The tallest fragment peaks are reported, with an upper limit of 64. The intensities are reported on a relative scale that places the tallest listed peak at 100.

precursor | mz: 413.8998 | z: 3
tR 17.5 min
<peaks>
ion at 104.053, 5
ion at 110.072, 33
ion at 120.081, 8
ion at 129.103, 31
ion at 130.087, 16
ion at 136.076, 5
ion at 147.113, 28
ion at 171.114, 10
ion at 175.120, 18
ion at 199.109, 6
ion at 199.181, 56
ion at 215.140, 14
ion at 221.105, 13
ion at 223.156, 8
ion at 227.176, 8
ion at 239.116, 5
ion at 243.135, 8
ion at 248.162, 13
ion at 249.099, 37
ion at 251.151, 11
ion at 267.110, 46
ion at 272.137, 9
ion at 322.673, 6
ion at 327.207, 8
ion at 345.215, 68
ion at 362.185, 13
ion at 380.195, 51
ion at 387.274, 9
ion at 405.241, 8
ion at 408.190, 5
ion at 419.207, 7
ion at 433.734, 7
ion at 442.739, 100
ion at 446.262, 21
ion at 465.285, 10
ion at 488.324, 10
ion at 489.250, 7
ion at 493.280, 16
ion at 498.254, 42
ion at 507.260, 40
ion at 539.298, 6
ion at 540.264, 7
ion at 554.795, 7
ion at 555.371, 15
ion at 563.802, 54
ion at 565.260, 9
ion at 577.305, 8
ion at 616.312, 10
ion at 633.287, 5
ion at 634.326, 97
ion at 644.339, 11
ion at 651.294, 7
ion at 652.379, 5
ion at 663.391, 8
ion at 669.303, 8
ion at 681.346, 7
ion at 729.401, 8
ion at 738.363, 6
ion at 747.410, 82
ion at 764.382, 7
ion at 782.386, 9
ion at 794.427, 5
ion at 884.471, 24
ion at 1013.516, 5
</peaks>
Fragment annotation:
147.11 → y1
248.16 → y2
345.22 → y3
446.26 → y4
577.31 → y5
634.33 → y6
747.41 → y7
884.47 → y8
442.74 → y8^2+
1013.52 → y9
507.26 → y9^2+
563.80 → y10^2+
227.18 → b2
493.28 → b4
663.39 → b6
794.43 → b7
129.10 → y1-18
130.09 → y1-17
327.21 → y3-18
616.31 → y6-18
729.40 → y7-18
433.73 → y8-18^2+
498.25 → y9-18^2+
554.80 → y10-18^2+
199.18 → a2
465.29 → a4
171.11 → internal LG
199.11 → internal TP
215.14 → internal IE-28
223.16 → internal HL-28
239.12 → internal EH-28
243.14 → internal IE
249.10 → internal EH-18
251.15 → internal HL
267.11 → internal EH
362.19 → internal IEH-18
380.20 → internal IEH
104.05 → immonium M
110.07 → immonium H
Likeliest peptide: LIEHLGMTPTK
Probability: 99%
PTMs: none | Molecular formula: C55H94N14O16S | Calculated monoisotopic mass: 1238.6693 Da | Precursor mass error: +6.7 ppm | Matched intensity: 83% | Bonds covered: 10 of 10 | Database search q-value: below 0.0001 | Protein match: Protein RecA (recA, P62214) | Protein positions: 331-341 | Species: Nitratidesulfovibrio vulgaris | Observed mass: 1238.678 Da

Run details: Organisms in this study: Nitratidesulfovibrio vulgaris str. Hildenborough and Methanococcus maripaludis S2. The sample: material: whole cells; medium: CCMA medium, anaerobic, 37 °C; time: stationary phase. Proteins were digested with trypsin. MS/MS on Orbitrap Exploris 480, fragmentation by HCD.